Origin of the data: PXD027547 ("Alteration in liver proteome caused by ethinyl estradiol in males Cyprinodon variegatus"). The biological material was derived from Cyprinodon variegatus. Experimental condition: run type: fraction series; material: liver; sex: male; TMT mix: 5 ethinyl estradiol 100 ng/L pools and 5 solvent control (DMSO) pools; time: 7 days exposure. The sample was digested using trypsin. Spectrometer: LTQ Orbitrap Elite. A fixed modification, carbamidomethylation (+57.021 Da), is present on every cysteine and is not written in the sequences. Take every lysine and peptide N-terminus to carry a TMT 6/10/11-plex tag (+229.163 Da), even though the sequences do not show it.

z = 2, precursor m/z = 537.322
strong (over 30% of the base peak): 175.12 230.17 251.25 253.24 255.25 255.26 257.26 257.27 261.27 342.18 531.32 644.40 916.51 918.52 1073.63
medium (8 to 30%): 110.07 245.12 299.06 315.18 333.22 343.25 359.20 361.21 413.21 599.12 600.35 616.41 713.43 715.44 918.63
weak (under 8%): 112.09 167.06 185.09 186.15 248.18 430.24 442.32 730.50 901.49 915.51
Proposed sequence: MLGLAPSR (confidence 99%)
Mods: only the fixed ones | Formula: C44[13C]4H85N12[15N]O12S | Explained intensity: 39% | Bonds covered: 6 of 7 | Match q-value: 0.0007 | Species: Cyprinodon variegatus | Order taken from the database: P6-S7
Fragment annotation: 112.09 is Imm-R-NH3; 175.12 is y1; 230.17 is tag ion; 245.12 is y2-NH3; 333.22 is a1; 342.18 is y3-NH3; 359.20 is y3; 361.21 is b1; 413.21 is y4-NH3; 430.24 is y4; 531.32 is b3; 600.35 is y6; 616.41 is a4; 644.40 is b4; 713.43 is y7; 715.44 is b5; 1073.63 is precursor